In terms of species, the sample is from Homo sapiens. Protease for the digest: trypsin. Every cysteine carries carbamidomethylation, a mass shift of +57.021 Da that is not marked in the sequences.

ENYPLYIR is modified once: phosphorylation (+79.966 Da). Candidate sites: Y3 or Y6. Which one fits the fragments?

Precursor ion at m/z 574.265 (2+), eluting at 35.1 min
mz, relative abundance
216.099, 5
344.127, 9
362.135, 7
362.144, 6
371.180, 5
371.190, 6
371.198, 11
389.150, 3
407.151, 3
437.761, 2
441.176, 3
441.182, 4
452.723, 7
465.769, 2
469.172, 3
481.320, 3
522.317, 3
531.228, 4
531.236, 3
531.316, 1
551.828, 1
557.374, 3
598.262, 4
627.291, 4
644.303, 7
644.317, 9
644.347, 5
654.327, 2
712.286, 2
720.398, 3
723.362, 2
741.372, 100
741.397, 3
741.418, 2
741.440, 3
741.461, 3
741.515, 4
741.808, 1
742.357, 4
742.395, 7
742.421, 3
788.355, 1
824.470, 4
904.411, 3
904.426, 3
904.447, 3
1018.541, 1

The modification is located at Y6, i.e. ENYPLY(ph)IR. The ion evidence from y5^2 at 371.190, y4 at 644.317 and y5 at 741.372 matches a modified Y6 and not a modification on Y3.

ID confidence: 0.98
Identified fragments: 531.24 y3; 644.32 y4; 741.37 y5; 371.19 y5^2; 904.43 y6; 452.72 y6^2; 407.15 b3; 627.29 y4-NH3; 389.15 b3-H2O; 216.10 a2